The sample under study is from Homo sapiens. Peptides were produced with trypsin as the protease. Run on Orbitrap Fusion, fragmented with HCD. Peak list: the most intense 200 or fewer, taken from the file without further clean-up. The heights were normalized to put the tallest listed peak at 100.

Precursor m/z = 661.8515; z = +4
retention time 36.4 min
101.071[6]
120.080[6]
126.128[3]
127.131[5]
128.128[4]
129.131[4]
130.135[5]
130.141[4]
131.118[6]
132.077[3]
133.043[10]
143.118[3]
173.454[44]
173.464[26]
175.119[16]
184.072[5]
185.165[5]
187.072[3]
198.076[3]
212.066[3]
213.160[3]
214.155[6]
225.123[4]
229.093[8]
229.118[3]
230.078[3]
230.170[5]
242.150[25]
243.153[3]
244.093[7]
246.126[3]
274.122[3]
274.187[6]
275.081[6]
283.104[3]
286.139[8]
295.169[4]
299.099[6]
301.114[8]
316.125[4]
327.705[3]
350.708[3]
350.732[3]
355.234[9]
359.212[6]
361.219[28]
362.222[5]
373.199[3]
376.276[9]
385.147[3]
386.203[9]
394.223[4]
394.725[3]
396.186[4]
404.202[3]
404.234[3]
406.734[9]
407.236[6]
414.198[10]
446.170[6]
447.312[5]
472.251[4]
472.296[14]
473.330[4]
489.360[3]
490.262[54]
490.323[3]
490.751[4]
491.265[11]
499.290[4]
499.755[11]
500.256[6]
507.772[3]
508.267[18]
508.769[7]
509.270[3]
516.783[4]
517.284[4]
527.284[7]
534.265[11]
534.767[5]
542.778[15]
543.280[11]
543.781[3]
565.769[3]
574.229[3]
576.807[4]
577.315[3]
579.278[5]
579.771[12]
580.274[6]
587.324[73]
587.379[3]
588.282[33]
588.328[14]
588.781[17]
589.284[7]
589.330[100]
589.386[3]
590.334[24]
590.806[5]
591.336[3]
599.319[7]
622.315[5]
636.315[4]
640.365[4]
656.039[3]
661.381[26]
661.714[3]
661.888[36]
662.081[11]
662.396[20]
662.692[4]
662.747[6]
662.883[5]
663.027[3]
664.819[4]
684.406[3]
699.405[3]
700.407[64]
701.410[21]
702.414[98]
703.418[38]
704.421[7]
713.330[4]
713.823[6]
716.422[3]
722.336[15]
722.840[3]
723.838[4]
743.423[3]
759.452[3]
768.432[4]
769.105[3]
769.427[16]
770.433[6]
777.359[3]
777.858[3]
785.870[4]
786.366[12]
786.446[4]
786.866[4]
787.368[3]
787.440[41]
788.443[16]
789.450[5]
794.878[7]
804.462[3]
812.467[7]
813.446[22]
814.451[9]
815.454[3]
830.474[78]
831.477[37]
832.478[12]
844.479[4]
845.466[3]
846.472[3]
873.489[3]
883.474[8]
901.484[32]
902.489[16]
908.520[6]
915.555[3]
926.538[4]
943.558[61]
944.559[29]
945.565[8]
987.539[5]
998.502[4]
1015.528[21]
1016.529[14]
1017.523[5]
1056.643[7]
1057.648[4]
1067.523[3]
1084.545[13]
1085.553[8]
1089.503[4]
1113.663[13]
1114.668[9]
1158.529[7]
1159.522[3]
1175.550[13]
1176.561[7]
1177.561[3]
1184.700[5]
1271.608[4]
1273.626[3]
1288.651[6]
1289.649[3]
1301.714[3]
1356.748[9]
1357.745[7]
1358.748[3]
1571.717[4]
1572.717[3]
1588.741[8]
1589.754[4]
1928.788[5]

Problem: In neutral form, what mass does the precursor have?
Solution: The m/z less the proton mass (1.00728), all multiplied by 4, is 2643.377 Da.

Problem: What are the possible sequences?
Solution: [TMT6plex]-ELDLSNNC[Carbamidomethyl]LGDAGILQLVESVR
Confidence in the match: 0.99

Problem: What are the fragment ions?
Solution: 101.071 is immonium Q, 126.128 is tag reporter, 127.131 is tag reporter, 128.128 is tag reporter, 129.131 is tag reporter, 130.135 is tag reporter, 130.141 is tag reporter, 133.043 is immonium C(cam), 175.119 is y1, 185.165 is internal LV-CO, 187.072 is internal DA, 213.160 is internal LV, 214.155 is internal LQ-CO, 229.093 is internal NN, 229.118 is internal LD, 230.170 is tag ion, 242.150 is internal LQ, 243.153 is internal LQ iso1, 244.093 is internal GDA, 246.126 is internal C[Carbamidomethyl]L-CO, 274.122 is internal C[Carbamidomethyl]L, 274.187 is y2, 275.081 is internal NC[Carbamidomethyl], 286.139 is internal LGD, 295.169 is y5++, 301.114 is internal GDAG, 316.125 is internal SNN, 355.234 is internal ILQ, 359.212 is b1, 361.219 is y3, 362.222 is y3 iso1, 406.734 is y7-H2O++, 407.236 is y7-H2O++ iso1, 446.170 is internal C[Carbamidomethyl]LGD, 472.251 is y4-H2O, 472.296 is b2, 490.262 is y4, 491.265 is y4 iso1, 587.324 is b3, 588.328 is b3 iso1, 589.330 is y5, 590.334 is y5 iso1, 591.336 is y5 iso2, 684.406 is y6-H2O, 700.407 is b4, 701.410 is b4 iso1, 702.414 is y6, 703.418 is y6 iso1, 704.421 is y6 iso2, 769.427 is b5-H2O, 770.433 is b5-H2O iso1, 787.440 is b5, 788.443 is b5 iso1, 789.450 is b5 iso2, 812.467 is y7-H2O, 813.446 is y7-NH3, 814.451 is y7-NH3 iso1, 815.454 is y7-NH3 iso2, 830.474 is y7, 831.477 is y7 iso1, 832.478 is y7 iso2, 873.489 is a6, 883.474 is b6-H2O, 901.484 is b6, 902.489 is b6 iso1, 926.538 is y8-NH3, 943.558 is y8, 944.559 is y8 iso1, 945.565 is y8 iso2, 998.502 is b7-NH3, 1015.528 is b7, 1016.529 is b7 iso1, 1017.523 is b7 iso2, 1056.643 is y9, 1057.648 is y9 iso1, 1113.663 is y10, 1114.668 is y10 iso1, 1158.529 is b8-NH3, 1175.550 is b8, 1176.561 is b8 iso1, 1177.561 is b8 iso2, 1184.700 is y11, 1271.608 is b9-NH3, 1288.651 is b9, 1289.649 is b9 iso1, 1356.748 is y13, 1357.745 is y13 iso1, 1358.748 is y13 iso2, 1571.717 is b13-NH3, 1572.717 is b13-NH3 iso1, 1588.741 is b13, 1589.754 is b13 iso1